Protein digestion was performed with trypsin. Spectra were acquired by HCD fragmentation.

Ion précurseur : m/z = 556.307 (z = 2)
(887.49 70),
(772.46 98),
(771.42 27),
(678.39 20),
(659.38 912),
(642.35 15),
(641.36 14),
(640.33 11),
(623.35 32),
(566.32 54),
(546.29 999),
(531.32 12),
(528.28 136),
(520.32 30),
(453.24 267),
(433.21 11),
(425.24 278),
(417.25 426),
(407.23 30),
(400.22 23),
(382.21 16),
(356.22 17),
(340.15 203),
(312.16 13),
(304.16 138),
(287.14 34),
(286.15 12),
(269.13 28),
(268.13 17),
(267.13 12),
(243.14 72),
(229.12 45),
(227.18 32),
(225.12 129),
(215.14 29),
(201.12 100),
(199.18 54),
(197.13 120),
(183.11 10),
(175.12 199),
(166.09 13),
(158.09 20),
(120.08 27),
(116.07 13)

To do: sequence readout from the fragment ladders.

Precursor m/z 556.307 at 2+ works out to 1110.599 Da neutral mass.

Series: y; read from: C-terminus; start: water plus a proton (19.018):
y1 175.12: +156.10 = R
y2 304.16: +129.04 = E
y3 417.25: +113.09 = L/I
y4 546.29: +129.04 = E
y5 659.38: +113.09 = L/I
y6 772.46: +113.08 = L/I
y7 887.49: +115.03 = D
From the final y ion to the whole peptide (MH+): 224.12 = a gap, left open

b-ion ladder, read starting at the N-terminus, from a single proton (1.007):
b 225.12: +224.11 = a gap, left open
b 340.15: +115.03 = D
b 453.24: +113.09 = L/I
b 566.32: +113.08 = L/I

Putting the steps together: [224.11]DLLELER. This is not a full sequence. Leu and Ile weigh the same, so both are written L.

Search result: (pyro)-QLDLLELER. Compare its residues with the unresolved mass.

224.11: (pyro)-QL, 224.116 by calculation
Total: 1110.592 Da calculated, 1110.599 Da from the precursor.

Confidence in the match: 0.99
Labelled peaks:
158.09  y_1-17
175.12  y_1
197.13  a_2
199.18  int. LL-28
201.12  int. LD-28
215.14  int. LE-28
225.12  b_2
227.18  int. LL
229.12  int. LD
243.14  int. LE
287.14  y_2-17
304.16  y_2
312.16  a_3
340.15  b_3
356.22  int. LLE
400.22  y_3-17
417.25  y_3
425.24  a_4
453.24  b_4
528.28  y_4-18
546.29  y_4
566.32  b_5
641.36  y_5-18
642.35  y_5-17
659.38  y_5
772.46  y_6
887.49  y_7